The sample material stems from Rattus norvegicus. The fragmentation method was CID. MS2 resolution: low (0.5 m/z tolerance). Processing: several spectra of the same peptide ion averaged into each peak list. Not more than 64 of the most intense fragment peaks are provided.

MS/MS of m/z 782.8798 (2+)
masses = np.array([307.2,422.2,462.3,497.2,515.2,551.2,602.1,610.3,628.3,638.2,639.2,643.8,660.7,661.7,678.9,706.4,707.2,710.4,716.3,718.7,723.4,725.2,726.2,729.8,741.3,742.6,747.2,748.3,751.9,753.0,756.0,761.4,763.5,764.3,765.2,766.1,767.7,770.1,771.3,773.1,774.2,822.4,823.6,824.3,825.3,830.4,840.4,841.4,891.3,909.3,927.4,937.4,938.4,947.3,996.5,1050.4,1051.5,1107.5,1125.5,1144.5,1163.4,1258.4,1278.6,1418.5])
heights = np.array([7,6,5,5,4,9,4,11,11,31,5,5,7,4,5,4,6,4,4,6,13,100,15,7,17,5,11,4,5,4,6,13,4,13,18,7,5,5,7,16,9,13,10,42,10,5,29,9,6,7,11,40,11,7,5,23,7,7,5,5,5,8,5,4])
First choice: TGQDLLLVSSEDC[Carbamidomethyl]K
Chance of being right: 99%
Other candidates: -
Mods: carbamidomethylation on C13; Formula: C64H109N17O26S; Share of listed intensity explained: 66%; Order taken from the database: T1-Q3, D4-L5
Marked peaks:
y6: 725.2
y7: 824.3
y8: 937.4
y5: 638.2
b8: 840.4
y9: 1050.4
b7: 741.3
y6 M+1: 726.2
b8-18: 822.4
b7-18 or y13-18^2+: 723.4
b9: 927.4
b6-18: 610.3
y8 M+1: 938.4
b6: 628.3
y7 M+1: 825.3
b8 M+1: 841.4
y4: 551.2
b12: 1258.4
y2: 307.2
y9 M+1: 1051.5
y6-18: 707.2
y3: 422.2
b5-18: 497.2
b11-18: 1125.5
y11: 1278.6
b10-18: 996.5
y5 M+1: 639.2
b5: 515.2
b13: 1418.5